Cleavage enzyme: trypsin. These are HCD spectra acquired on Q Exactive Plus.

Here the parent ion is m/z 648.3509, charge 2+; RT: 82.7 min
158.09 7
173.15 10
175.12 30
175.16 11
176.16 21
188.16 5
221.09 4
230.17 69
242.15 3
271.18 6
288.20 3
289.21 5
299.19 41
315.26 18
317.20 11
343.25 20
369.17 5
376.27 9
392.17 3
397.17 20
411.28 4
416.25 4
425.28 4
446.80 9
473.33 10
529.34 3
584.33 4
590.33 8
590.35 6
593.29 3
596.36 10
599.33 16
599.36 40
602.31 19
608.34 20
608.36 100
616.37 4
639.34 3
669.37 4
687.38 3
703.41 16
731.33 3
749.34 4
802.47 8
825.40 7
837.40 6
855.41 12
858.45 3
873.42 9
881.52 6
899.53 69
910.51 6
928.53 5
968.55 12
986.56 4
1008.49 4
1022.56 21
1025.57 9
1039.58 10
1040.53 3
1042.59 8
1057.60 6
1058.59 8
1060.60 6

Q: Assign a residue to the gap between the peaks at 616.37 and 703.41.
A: The observed gap, 87.04, agrees with the residue mass of serine (S), 87.03.

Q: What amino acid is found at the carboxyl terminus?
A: R, that is, arginine.

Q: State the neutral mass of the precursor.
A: 1294.687 Da, the result of (m/z minus 1.00728) times 2.

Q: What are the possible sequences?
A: [TMT6plex]-S[Phospho]PVSSLQIR
Est. probability: 99%

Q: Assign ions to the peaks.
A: y8 at 899.53, cleaved tag at 230.17, p-H3PO4++ at 599.36, y1 at 175.12, b1 at 397.17, y6 at 703.41, y7 at 802.47, y1-NH3 at 158.09, y2-NH3 at 271.18, b7-H3PO4 at 910.51, y8-H2O at 881.52, a1 at 369.17, y5 at 616.37, b5-H3PO4 at 669.37, b7 at 1008.49, b5-H2O at 749.34, p-H2O++ at 639.34, y2 at 288.20, y4 at 529.34, b3 at 593.29

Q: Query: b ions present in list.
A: b1, b3 and b7.

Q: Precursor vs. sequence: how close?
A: The calculated m/z is 648.3497, so the error is +1.8 ppm.

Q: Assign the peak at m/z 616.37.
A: The ion y5 accounts for m/z 616.37: the last 5 residues (SLQIR), charge 1+.

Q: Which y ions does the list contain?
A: y1, y2, y4, y5, y6, y7 and y8.